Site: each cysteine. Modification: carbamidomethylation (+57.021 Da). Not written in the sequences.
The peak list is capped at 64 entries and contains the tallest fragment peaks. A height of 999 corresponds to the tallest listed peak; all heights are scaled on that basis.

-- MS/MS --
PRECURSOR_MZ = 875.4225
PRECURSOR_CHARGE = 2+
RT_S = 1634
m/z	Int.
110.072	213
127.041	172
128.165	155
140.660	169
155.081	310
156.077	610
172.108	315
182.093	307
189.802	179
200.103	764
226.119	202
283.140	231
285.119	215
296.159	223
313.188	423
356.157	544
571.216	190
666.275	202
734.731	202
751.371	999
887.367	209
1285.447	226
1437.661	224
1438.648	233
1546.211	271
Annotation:
y1 +H: 156.077
y2 +E: 285.119
y3 +A: 356.157
y7: 751.371
y14: 1437.661
b2 +QA: 200.103
b3 +I: 313.188
b2-H2O: 182.093
b3-NH3: 296.159
a2: 172.108
internal GP: 155.081
internal PQ: 226.119
internal GPQ: 283.140
H immonium: 110.072
Rank 1: QAIDGDTAQVGPQIAEH - 0.90
Modified residues: none | Elemental formula: C73H116N22O28 | Theoretical neutral mass: 1748.8329 Da | Error: -1.4 ppm | Intensity explained: 72% | Cleavages seen: 6 of 16 | Observed mass: 1748.830 Da | Cleavage: one end was not made by the enzyme

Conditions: Proteolytic enzyme: trypsin. Tandem mass spectra were obtained on Q Exactive HF by means of HCD fragmentation.